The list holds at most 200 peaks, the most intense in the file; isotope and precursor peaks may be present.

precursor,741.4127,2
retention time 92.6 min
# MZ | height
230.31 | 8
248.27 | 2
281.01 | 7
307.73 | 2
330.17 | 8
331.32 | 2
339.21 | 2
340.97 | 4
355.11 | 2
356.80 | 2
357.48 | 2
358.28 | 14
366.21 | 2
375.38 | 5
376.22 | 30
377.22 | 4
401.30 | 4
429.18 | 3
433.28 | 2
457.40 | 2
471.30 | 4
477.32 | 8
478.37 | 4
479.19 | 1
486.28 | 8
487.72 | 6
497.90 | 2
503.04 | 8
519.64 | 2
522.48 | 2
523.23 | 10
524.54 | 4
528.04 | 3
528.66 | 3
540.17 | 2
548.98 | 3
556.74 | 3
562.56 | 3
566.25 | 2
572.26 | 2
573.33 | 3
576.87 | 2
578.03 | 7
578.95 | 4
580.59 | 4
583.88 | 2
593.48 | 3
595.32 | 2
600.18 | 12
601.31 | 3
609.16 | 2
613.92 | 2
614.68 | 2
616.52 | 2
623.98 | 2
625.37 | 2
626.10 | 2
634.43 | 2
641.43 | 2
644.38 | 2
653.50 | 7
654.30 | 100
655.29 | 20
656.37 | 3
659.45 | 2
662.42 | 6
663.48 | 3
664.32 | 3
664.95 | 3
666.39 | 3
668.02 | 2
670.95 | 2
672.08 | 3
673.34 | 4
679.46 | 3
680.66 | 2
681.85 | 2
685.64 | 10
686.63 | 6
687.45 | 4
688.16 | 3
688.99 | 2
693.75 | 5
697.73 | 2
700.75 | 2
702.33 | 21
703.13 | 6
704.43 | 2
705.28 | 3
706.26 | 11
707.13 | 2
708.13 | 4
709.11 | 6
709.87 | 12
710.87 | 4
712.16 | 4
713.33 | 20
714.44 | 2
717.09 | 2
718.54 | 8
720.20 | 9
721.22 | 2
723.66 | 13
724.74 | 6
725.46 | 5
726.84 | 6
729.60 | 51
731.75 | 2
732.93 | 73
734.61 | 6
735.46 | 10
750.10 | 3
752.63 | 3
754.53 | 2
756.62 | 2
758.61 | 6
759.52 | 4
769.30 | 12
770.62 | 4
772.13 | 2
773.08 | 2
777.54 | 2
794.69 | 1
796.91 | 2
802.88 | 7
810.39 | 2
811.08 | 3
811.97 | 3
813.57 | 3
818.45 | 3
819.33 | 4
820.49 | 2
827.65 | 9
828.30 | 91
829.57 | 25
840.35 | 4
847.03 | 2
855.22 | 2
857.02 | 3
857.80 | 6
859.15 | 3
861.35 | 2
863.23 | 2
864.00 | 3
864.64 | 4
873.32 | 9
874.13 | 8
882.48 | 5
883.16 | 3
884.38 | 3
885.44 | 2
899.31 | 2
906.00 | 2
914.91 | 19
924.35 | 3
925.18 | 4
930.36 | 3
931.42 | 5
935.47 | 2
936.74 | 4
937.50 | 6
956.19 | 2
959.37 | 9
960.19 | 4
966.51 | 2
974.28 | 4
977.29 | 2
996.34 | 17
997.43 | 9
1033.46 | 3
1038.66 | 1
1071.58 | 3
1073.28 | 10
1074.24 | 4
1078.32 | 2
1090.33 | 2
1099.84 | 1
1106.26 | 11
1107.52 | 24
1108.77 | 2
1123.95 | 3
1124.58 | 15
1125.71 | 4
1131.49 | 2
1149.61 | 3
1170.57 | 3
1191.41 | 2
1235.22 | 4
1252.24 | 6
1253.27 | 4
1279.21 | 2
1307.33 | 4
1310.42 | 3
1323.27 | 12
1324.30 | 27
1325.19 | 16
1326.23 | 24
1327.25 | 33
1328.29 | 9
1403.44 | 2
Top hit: [+229.1629]-QQNLDMFK[+229.1629] 99%
Elemental formula: C60[13C]8H110N14[15N]2O18S | Calculated mass: 1480.8114 Da | Error: -0.4 ppm | Matched intensity: 32% | Cleavages seen: 7 of 7 | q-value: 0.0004 | Order taken from the database: none
Ion assignments: 330.17 a1, 358.28 b1, 376.22 y1, 377.22 y1 13C, 486.28 b2, 523.23 y2, 572.26 a3, 600.18 b3, 601.31 b3 13C, 654.30 y3, 655.29 y3 13C, 713.33 b4, 714.44 b4 13C, 769.30 y4, 810.39 b5-18, 828.30 b5, 882.48 y5, 959.37 b6, 960.19 b6 13C, 996.34 y6, 997.43 y6 13C, 1107.52 y7-17, 1124.58 y7, 1125.71 y7 13C

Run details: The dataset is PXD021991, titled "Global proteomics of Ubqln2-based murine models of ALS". The study's record names Homo sapiens and Mus musculus. Experimental condition: material: hippocampus; tmt channels: Ubqln2 knockout and wild type littermates mixed; method: TMT10-plex SPS-MS3, Orbitrap Fusion; fraction: 9. Cleaved with trypsin. The method of fragmentation was CID. The fragment scans are low resolution (about ±0.5 m/z).